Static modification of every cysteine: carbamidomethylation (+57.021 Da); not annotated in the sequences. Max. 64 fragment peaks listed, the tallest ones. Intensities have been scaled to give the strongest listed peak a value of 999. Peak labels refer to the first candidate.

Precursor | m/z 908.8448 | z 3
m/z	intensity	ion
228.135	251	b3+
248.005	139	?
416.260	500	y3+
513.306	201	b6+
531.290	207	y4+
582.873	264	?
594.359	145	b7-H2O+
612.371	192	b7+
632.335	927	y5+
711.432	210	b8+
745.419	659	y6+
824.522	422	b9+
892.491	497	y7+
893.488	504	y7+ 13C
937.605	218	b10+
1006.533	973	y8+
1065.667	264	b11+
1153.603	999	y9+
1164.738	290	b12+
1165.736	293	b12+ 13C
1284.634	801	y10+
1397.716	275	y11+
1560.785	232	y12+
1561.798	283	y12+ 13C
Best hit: VGALTAVVLLQVYLMFNFITDQLR (0.99)
Molecular formula: C128H206N30O33S
Calculated monoisotopic mass: 2723.5084 Da
Precursor mass error: +1.5 ppm
Bonds covered: 17 of 23
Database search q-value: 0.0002
Measured neutral mass: 2723.513 Da
Order taken from the database: V1-A3, L4-A6, Q22-R24

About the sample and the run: Comparative proteomics of salivary glands from two phytophagous stink bugs, the invasive brown marmorated stink bug and the native southern green stink bug, to characterise salivary proteins potentially involved in plant-insect interactions. Salivary glands were dissected from mature females of each species and analysed by LC-MS/MS. Salivary glands of four mature females per species dissected, sonicated in extraction buffer, centrifuged; reduced, alkylated, 2D Clean-Up Kit, in-solution trypsin digestion; nanoLC-ESI Q Exactive Plus, positive mode. Sample conditions: material: salivary glands (mature females); extract: soluble protein, trypsin digest. The proteins had been digested by trypsin. The experiment used Q Exactive Plus as its mass spectrometer.